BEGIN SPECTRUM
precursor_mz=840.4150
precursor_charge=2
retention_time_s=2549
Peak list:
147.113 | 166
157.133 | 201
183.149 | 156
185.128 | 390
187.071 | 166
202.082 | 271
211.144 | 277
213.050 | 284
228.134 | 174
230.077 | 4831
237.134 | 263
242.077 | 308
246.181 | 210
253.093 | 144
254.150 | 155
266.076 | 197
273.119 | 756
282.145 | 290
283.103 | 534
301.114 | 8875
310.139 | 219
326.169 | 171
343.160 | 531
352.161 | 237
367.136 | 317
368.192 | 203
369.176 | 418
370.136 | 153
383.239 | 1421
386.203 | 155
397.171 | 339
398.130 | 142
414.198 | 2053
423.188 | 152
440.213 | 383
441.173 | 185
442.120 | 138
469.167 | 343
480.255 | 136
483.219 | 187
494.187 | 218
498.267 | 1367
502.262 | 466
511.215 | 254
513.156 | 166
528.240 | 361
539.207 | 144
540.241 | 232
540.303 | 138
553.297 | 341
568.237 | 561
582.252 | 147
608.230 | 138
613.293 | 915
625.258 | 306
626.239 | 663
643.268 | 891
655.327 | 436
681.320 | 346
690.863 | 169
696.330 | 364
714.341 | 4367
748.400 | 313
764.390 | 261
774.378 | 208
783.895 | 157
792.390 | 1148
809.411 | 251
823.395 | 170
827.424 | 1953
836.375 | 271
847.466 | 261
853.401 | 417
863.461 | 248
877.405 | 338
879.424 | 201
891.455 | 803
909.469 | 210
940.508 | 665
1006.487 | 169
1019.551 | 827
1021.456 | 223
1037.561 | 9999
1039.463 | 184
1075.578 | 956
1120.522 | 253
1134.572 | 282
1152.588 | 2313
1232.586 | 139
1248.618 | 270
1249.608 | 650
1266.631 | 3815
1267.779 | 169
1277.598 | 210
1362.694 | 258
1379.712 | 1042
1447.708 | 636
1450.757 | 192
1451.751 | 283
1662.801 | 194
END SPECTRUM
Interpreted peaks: 1037.56 y9 | 301.11 b3 | 230.08 b2 | 714.34 y6 | 1266.63 y11 | 1152.59 y10 | 414.20 b4 | 827.42 y7 | 383.24 y3 | 498.27 y4 | 1379.71 y12 | 613.29 y5 | 643.27 b6 | 1019.55 y9-H2O | 273.12 a3 | 940.51 y8 | 626.24 b6-NH3 | 1249.61 y11-NH3 | 283.10 b3-H2O | 343.16 LND internal | 655.33 PLITDD internal | 853.40 b8 | 185.13 AL internal | 440.21 LNDP internal | 696.33 y6-H2O | 528.24 b5 | 469.17 TDDH internal | 397.17 b4-NH3 | 625.26 b6-H2O | 213.05 b2-NH3 | 1451.75 y13 iso1 | 1134.57 y10-H2O | 211.14 PL internal | 836.38 b8-NH3 | 202.08 a2 | 1248.62 y11-H2O | 237.13 HV internal | 1362.69 y12-NH3 | 511.22 b5-NH3 | 809.41 y7-H2O | 352.16 DHV internal | 246.18 y2 | 157.13 AL-CO internal | 1450.76 y13 | 228.13 LN internal | 326.17 DPL internal | 147.11 y1 | 187.07 DA internal | 183.15 PL-CO internal | 386.20 a4 | 253.09 DH internal | 540.30 PLITD internal | 480.26 y4-H2O
Hits:
1. NDALNDPLITDDHVK (near certain, 99%)
Calculated monoisotopic mass: 1678.8162 Da; Bond coverage: 13 of 14; Organism: Staphylococcus aureus; Measured neutral mass: 1678.815 Da; Order not shown by the fragments: N1-D2

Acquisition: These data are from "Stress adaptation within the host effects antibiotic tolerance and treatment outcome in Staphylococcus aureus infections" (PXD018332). Material from Staphylococcus aureus was analysed. The study asks how host-mediated stress (acidic pH, neutrophils, murine abscesses) and antibiotic treatment promote antibiotic-tolerant persisters in Staphylococcus aureus. Proteomics of insoluble protein fractions was used to link protein aggregation with dormancy and regrowth. Sample details: extract: insoluble protein fraction, trypsin digest. Digestion: trypsin. MS instrument: Q Exactive.